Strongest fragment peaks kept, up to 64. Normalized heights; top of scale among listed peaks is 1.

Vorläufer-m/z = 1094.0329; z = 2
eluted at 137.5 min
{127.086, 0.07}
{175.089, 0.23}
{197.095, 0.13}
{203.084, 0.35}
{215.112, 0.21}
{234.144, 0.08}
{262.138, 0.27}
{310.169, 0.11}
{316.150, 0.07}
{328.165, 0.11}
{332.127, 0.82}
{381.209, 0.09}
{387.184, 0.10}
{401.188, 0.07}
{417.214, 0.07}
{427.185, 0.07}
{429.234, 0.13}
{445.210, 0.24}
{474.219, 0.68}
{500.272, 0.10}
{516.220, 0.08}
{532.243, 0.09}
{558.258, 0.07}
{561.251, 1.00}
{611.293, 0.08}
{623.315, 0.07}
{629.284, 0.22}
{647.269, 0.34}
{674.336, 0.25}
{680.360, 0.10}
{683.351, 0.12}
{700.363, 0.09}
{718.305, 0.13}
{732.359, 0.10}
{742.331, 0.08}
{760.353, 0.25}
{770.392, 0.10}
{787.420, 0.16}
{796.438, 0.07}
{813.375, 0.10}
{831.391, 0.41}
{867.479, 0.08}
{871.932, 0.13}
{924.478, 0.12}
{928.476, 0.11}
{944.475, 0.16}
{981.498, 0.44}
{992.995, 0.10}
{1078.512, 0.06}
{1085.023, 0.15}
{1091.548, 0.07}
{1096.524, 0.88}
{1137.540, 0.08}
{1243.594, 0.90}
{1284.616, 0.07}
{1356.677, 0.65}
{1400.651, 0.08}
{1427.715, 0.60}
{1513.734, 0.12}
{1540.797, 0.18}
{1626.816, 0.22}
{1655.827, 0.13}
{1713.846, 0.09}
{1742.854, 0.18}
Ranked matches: {"AMELSDLALFN(deam)GHLISPDDK": "high, 99%"}
PTMs: deamidation on N11
Chemical formula: C96H151N23O33S
Theoretical neutral mass: 2186.0565 Da
Bond coverage: 16 of 19
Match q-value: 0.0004
Observed mass: 2186.051 Da
Order taken from the database: A1-M2, P17-D18, D19-K20
Peak annotations:
a2	175.089
b2	203.084
y2	262.138
int(LSD)	316.150
b3	332.127
int(SDLA)	387.184
a4	417.214
int(LSDL)	429.234
b4	445.210
y4	474.219
b5	532.243
y5	561.251
b6	647.269
y6	674.336
a7	732.359
b7	760.353
y7-17	770.392
y7	787.420
b8-18	813.375
b8	831.391
y16(2+)	871.932
y8	924.478
y17(2+)	928.476
b9	944.475
y9	981.498
y18(2+)	992.995
y10-18	1078.512
precursor-18(2+)	1085.023
b10	1091.548
y10	1096.524
y11	1243.594
y12	1356.677
b13	1400.651
y13	1427.715
b14	1513.734
y14	1540.797
b15	1626.816
y15	1655.827
b16	1713.846
y16	1742.854

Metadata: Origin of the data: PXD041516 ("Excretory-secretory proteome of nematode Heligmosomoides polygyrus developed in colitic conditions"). Species of origin: Heligmosomoides polygyrus bakeri. Sample conditions: material: excretory-secretory products; time: L4 stage (6 days post infection). Digestion was done with trypsin. Mass spectrometer: LTQ Orbitrap Elite.